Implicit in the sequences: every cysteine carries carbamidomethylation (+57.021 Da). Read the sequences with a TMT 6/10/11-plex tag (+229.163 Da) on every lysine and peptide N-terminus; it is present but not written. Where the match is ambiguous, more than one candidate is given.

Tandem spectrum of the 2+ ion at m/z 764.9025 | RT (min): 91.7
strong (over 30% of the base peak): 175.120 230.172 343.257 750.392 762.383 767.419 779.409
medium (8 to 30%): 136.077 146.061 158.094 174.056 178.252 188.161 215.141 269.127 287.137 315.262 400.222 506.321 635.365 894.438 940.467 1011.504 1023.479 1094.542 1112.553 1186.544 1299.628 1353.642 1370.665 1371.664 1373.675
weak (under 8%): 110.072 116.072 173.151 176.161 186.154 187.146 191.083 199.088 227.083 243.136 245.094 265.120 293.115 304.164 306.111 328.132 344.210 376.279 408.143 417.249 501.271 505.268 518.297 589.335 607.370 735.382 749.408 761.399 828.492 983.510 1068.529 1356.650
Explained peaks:
- 175.120: y(1) +R
- 304.164: y(2) +E
- 417.249: y(3) +L
- 518.297: y(4) +T
- 589.335: y(5) +A
- 779.409: y(6) +W(+3.99)
- 894.438: y(7) +D
- 1023.479: y(8) +E
- 1186.544: y(9) +Y
- 343.257: b(1) +L
- 506.321: b(2) +Y
- 635.365: b(3) +E
- 750.392: b(4) +D
- 940.467: b(5) +W(+3.99)
- 1011.504: b(6) +A
- 1112.553: b(7) +T
- 158.094: y(1)-NH3
- 287.137: y(2)-NH3
- 400.222: y(3)-NH3
- 501.271: y(4)-NH3
- 761.399: y(6)-H2O
- 762.383: y(6)-NH3
- 1094.542: b(7)-H2O
- 315.262: a(1)
- 607.370: a(3)
- 983.510: a(6)
- 187.146: TL-CO internal
- 215.141: TL internal
- 243.136: LE internal
- 265.120: YE-CO internal
- 293.115: YE internal
- 306.111: DW(+3.99) internal
- 408.143: YED internal
- 136.077: immonium Y
- 230.172: cleaved tag
Peptide: LYEDW(+3.99)ATLER
How sure: fairly high, 90%
Runners-up: none found
Mods: oxidation to kynurenine on W5 | Calculated monoisotopic mass: 1527.7772 Da | Matched intensity: 69% | Backbone bonds with an ion: 9 of 9 | From protein: Swt1-like HEPN domain-containing protein (Dhaf_0639, B8FV58) | Protein positions: 533-542 | Neutral mass: 1527.790 Da | Stretches of unproven order: none

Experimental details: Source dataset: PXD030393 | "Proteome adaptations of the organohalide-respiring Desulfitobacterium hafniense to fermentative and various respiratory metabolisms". In terms of species, the sample is from Desulfitobacterium hafniense DCB-2. Recorded for this sample: strain: DCB-2; material: cells; extract: OFF-Gel peptide fraction; fraction: 01. The digest was prepared with trypsin. Fragmentation was carried out by HCD, with Orbitrap Fusion Lumos as the instrument.